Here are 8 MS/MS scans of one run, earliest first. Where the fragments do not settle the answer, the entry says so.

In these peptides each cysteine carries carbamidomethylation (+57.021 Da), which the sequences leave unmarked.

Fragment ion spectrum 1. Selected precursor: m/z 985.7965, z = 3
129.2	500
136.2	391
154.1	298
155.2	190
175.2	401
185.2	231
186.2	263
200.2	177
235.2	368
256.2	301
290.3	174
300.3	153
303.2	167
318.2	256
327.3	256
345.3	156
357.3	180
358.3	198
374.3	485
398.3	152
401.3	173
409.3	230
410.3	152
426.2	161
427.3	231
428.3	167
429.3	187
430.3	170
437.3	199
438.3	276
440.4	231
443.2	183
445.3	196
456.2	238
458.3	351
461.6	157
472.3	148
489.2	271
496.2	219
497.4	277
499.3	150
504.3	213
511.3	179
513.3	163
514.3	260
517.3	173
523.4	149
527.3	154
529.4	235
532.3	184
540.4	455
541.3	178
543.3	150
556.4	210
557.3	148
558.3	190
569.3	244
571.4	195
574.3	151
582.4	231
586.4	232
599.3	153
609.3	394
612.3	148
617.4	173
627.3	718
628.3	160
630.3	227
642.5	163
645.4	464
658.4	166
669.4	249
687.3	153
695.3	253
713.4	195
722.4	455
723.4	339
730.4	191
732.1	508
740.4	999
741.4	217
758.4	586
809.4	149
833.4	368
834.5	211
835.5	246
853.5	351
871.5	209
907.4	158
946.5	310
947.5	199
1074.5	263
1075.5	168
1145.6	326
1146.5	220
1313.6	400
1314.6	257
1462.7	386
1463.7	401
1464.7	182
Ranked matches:
1) SM[Oxidation]TGNCAALAALADEPGYAQINTEDAKR as its M+1 isotope	0.85
Formula: C121H196N36O46S2
Explained intensity: 23%
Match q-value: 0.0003
Stretches of unproven order: S1-M2, T3-A8, L9-E15, P16-Y18, N22-E24
Identified fragments: {"Y immonium": 136.2, "y1": 175.2, "b2": 235.2, "y2": 303.2, "y3": 374.3, "y4-NH3": 472.3, "y4": 489.2, "y13++": 732.1, "b8": 809.4, "y7": 833.4, "y7 iso1": 834.5, "y8": 946.5, "y8 iso1": 947.5, "y9": 1074.5, "y9 iso1": 1075.5, "y10": 1145.6, "y10 iso1": 1146.5, "y13": 1462.7, "y13 iso1": 1463.7}

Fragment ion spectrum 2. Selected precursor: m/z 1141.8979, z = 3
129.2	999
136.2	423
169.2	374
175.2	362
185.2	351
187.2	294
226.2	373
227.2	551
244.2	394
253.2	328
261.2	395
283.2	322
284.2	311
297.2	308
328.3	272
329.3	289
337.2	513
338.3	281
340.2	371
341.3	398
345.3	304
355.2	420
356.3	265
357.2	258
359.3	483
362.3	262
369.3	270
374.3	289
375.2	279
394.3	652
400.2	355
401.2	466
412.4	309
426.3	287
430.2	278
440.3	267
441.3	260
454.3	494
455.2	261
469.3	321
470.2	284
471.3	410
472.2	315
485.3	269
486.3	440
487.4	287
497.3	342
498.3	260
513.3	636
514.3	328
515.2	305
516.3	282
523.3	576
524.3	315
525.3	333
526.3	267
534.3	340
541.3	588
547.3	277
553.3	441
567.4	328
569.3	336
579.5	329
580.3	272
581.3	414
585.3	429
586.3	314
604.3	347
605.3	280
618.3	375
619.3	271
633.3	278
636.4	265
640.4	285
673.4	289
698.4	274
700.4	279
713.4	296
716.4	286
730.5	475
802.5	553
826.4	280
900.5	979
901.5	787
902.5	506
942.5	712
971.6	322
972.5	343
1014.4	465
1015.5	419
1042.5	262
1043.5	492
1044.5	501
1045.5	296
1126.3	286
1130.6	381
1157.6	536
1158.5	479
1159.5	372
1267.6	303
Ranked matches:
1) VSVGDKTQ[Deamidated]TGALIM[Oxidation]IFDSADGAADAAPAQAEEKK as its M+1 isotope	0.65
2) VSVGDKTQTGALIM[Oxidation]IFDSADGAADAAPAQ[Deamidated]AEEKK as its M+1 isotope	0.15
3) VSVGDKTQTGALIM[Oxidation]IFDSADGAADAAPAQAEEKK as its M+2 isotope	0.10
The extra dalton could be deamidation or an isotope peak.
Identified fragments, taking the likeliest candidate: {"b2": 187.2, "a5": 430.2, "b5-H2O": 440.3, "b11++": 523.3, "y5": 604.3, "b13++": 636.4, "y8": 900.5, "y9": 971.6, "y10": 1042.5, "y11": 1157.6}

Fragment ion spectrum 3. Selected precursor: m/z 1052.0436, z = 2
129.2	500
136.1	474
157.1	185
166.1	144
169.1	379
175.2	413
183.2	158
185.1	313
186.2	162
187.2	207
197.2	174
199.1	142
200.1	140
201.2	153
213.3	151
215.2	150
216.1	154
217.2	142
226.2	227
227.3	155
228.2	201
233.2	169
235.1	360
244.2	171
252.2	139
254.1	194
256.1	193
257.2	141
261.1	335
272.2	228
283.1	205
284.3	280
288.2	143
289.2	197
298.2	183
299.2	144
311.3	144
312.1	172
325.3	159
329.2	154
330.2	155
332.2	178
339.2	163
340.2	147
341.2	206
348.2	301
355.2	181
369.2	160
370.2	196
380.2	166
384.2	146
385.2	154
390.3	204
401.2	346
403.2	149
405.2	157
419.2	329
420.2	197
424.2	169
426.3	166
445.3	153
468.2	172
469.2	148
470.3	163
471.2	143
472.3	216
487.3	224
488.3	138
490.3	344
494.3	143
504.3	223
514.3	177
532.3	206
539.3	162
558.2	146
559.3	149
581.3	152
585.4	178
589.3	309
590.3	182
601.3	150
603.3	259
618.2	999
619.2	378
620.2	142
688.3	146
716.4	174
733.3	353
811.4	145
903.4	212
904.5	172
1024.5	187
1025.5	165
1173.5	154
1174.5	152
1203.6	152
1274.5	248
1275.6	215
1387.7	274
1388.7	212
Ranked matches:
1) AISM[Oxidation]LAILTGNVGIN[Deamidated]GGNSGAR	0.95
Formula: C87H151N27O31S
Explained intensity: 33%
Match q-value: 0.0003
Stretches of unproven order: A1-I2, G10-V12, G13-I14, S19-A21
Identified fragments: {"a2 or y1-H2O": 157.1, "y1": 175.2, "b2": 185.1, "a3": 244.2, "b3-H2O": 254.1, "b3": 272.2, "y4": 390.3, "b4-H2O": 401.2, "b4": 419.2, "y5": 504.3, "b5-H2O": 514.3, "b5": 532.3, "b6-H2O": 585.4, "y7-NH3": 601.3, "b6": 603.3, "y7": 618.2, "y7 iso1": 619.2, "b7": 716.4, "y8": 733.3, "b8-H2O": 811.4, "y10": 903.4, "y13": 1173.5, "y14": 1274.5, "y14 iso1": 1275.6, "y15": 1387.7, "y15 iso1": 1388.7}

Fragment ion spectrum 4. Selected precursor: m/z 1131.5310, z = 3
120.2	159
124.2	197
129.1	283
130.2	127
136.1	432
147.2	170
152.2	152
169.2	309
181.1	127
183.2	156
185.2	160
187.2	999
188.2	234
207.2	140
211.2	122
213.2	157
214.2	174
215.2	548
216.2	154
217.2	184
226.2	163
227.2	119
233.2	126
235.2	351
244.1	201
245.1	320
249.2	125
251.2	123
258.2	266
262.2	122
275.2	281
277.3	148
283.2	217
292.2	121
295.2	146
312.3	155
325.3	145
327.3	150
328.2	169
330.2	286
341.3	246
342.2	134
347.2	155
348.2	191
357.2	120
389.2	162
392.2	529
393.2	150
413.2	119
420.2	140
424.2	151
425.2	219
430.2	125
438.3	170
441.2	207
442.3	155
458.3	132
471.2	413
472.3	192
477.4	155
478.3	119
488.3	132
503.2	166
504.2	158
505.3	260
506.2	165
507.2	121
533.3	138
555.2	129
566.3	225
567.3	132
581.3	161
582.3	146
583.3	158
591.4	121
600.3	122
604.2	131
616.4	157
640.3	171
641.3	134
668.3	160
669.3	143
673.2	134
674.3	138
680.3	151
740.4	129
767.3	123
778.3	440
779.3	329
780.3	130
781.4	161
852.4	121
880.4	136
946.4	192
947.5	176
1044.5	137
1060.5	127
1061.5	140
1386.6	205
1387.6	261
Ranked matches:
1) TLDQPFM[Oxidation]LYLAYNAPHLPNDN[Deamidated]PAPDQYQK as its M+1 isotope	0.25
2) TLDQPFM[Oxidation]LYLAYN[Deamidated]APHLPNDNPAPDQYQK as its M+1 isotope	0.20
3) TLDQPFM[Oxidation]LYLAYNAPHLPNDNPAPDQ[Deamidated]YQK as its M+1 isotope	0.15
4) TLDQPFM[Oxidation]LYLAYNAPHLPN[Deamidated]DNPAPDQYQK as its M+1 isotope	0.15
Identified fragments, taking the likeliest candidate: {"F immonium": 120.2, "y1-H2O": 129.1, "Y immonium": 136.1, "y1": 147.2, "a2": 187.2, "b2": 215.2, "y2-NH3": 258.2, "y2": 275.2, "b3": 330.2, "y5++": 341.3, "y3-H2O": 420.2, "y3": 438.3, "b4-NH3": 441.2, "b4": 458.3, "b5": 555.2, "y4": 566.3, "y6": 778.3, "y8 or b16++": 946.4, "y9": 1061.5, "y12": 1387.6}

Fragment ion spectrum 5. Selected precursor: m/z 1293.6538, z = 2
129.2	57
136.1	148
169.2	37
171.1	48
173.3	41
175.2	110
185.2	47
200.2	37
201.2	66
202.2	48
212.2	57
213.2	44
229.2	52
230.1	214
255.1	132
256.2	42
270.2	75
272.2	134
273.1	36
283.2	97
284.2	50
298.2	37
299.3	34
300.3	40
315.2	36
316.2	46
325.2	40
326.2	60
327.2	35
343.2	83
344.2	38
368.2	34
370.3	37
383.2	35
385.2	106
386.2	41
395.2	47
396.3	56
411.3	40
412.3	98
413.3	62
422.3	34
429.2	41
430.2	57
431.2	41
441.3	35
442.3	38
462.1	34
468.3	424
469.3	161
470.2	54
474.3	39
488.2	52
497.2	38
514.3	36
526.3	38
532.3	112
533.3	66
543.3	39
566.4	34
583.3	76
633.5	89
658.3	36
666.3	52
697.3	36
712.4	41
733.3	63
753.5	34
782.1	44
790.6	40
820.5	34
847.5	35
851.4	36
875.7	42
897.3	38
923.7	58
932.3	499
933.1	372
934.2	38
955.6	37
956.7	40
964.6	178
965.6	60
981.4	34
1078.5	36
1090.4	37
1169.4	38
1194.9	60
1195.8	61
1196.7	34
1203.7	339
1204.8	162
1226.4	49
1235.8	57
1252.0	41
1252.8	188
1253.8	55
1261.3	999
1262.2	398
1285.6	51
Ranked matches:
1) DNISLDLGNN[Deamidated]AEAVILREDM[Oxidation]LPR as its M+1 isotope	0.50
2) DNISLDLGN[Deamidated]NAEAVILREDM[Oxidation]LPR as its M+1 isotope	0.35
Identified fragments, taking the likeliest candidate: {"y1": 175.2, "b2-H2O": 212.2, "b2": 230.1, "y2-NH3": 255.1, "y2": 272.2, "a3": 315.2, "b3-H2O": 325.2, "b3-NH3": 326.2, "b3": 343.2, "y3-NH3": 368.2, "y3": 385.2, "b4-H2O": 412.3, "b4": 430.2, "y4-H2O": 514.3, "b5-NH3": 526.3, "y4": 532.3, "b5": 543.3, "b6": 658.3, "y7": 932.3, "y17++": 964.6}

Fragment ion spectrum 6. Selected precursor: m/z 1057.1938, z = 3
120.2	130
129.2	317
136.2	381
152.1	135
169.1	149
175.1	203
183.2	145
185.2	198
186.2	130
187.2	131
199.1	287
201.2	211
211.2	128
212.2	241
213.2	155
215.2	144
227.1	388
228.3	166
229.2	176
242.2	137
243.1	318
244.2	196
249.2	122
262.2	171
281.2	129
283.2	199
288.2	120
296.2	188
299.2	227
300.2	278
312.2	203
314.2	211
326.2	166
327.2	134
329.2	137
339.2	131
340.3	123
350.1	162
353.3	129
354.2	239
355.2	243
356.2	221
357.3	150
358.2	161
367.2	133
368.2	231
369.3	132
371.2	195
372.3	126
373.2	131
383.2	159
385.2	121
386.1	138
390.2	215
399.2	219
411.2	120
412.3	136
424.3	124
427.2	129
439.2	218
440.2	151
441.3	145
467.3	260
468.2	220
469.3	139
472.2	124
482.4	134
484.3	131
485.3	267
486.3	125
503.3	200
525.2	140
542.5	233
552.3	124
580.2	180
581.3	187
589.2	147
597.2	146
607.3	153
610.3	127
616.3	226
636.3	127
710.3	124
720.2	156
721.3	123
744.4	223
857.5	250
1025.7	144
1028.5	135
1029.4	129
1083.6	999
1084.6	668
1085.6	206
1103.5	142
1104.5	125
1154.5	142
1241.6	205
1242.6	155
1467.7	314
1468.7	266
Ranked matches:
1) QGNAILSGLSDM[Oxidation]IPN[Deamidated]SSPESAPEIQLLQSR	0.30
2) QGN[Deamidated]AILSGLSDM[Oxidation]IPNSSPESAPEIQLLQSR	0.25
3) Q[Deamidated]GNAILSGLSDM[Oxidation]IPNSSPESAPEIQLLQSR	0.25
4) QGNAILSGLSDM[Oxidation]IPNSSPESAPEIQLLQSR as its M+1 isotope	0.05
The extra dalton could be deamidation or an isotope peak.
Identified fragments, taking the likeliest candidate: {"y1": 175.1, "y2": 262.2, "b3": 300.2, "y3-NH3 or y6++": 373.2, "y3": 390.2, "b5-NH3": 467.3, "b5": 484.3, "y4-H2O": 485.3, "y4": 503.3, "y9++": 542.5, "b6": 597.2, "y5": 616.3, "y6": 744.4, "y7": 857.5, "y9": 1083.6, "y9 iso1": 1084.6, "y10": 1154.5, "y11": 1241.6, "y11 iso1": 1242.6, "y13": 1467.7, "y13 iso1": 1468.7}

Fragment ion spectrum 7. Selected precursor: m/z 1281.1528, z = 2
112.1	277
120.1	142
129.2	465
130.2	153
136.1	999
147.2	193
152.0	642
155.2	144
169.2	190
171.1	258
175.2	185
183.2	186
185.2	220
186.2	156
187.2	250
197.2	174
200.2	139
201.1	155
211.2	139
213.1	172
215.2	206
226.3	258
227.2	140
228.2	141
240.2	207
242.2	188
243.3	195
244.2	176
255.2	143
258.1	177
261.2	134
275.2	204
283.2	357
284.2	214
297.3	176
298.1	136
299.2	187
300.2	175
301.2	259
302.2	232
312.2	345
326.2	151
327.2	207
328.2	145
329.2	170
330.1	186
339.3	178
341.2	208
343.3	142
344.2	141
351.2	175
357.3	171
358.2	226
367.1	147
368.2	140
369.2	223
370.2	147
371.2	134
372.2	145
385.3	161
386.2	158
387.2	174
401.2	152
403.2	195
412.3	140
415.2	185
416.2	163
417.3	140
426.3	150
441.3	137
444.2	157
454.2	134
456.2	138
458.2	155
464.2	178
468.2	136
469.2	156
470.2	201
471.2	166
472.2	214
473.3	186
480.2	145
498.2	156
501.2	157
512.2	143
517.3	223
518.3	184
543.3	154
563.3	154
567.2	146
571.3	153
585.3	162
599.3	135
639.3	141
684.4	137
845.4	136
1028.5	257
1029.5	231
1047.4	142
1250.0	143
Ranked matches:
1) LGIGEDVEEM[Oxidation]LQSDLRLELEGAK as its M+1 isotope	0.80
Identified fragments: {"y1-H2O": 129.2, "y1": 147.2, "b2": 171.1, "y2-H2O": 200.2, "y2-NH3": 201.1, "y3-NH3": 258.1, "y3": 275.2, "b4": 341.2, "y4-NH3": 387.2, "b5": 470.2, "y5": 517.3, "b6-H2O": 567.2, "b6": 585.3, "b7": 684.4, "y9": 1028.5}

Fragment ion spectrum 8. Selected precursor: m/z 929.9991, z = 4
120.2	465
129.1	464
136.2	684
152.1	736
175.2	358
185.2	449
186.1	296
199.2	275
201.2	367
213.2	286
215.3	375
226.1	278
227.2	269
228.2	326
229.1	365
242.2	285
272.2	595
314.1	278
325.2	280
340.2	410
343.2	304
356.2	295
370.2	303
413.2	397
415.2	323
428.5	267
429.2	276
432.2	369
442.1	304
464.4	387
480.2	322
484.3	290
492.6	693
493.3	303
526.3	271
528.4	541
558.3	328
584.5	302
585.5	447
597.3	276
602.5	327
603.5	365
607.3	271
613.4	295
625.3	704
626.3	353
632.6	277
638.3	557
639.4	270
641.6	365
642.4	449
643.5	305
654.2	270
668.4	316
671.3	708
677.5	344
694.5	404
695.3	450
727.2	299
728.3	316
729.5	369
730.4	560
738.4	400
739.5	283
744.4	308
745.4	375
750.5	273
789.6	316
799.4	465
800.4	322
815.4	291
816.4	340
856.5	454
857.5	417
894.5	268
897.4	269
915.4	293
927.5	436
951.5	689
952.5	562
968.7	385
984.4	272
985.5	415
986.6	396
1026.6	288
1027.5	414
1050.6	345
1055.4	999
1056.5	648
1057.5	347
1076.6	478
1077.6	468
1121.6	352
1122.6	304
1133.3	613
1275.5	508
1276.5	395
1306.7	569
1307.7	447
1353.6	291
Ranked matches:
1) DRNTAIGAGAGALGGAVLTDGSTLGTLGGAAVGGVIGHQVGK	0.90
Formula: C157H266N50O54
Explained intensity: 37%
Stretches of unproven order: D1-A5, L13-G14, G15-A16, T19-D20, G21-L27, G34-V35, G37-K42
Identified fragments: {"y1-H2O": 129.1, "y4-H2O": 413.2, "b9++": 429.2, "b10++": 464.4, "y11++": 526.3, "b12++": 528.4, "b5": 558.3, "y13++": 597.3, "y6-H2O": 607.3, "b14++": 613.4, "y6": 625.3, "y6 iso1": 626.3, "y15++ or b6-NH3": 654.2, "b6": 671.3, "b16++": 677.5, "b7": 728.3, "y7": 738.4, "b8": 799.4, "b9": 856.5, "y9": 894.5, "b10": 927.5, "y10": 951.5, "y22++": 968.7, "b11": 984.4, "y11": 1050.6, "b12": 1055.4, "b12 iso1": 1056.5, "y24++": 1076.6, "y12": 1121.6, "y12 iso1": 1122.6, "y25++": 1133.3, "y15": 1306.7, "y15 iso1": 1307.7, "b16": 1353.6}

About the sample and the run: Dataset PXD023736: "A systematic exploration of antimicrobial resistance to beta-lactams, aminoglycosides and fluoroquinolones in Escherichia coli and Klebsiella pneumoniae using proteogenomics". The sample was sourced from Escherichia coli. Sample details: material: cell pellet; medium: Mueller-Hinton II broth; time: overnight culture. Digestion was done with trypsin. Acquisition: HCD on Orbitrap Fusion Lumos. Low-resolution MS/MS; allow 0.5 m/z on fragment masses.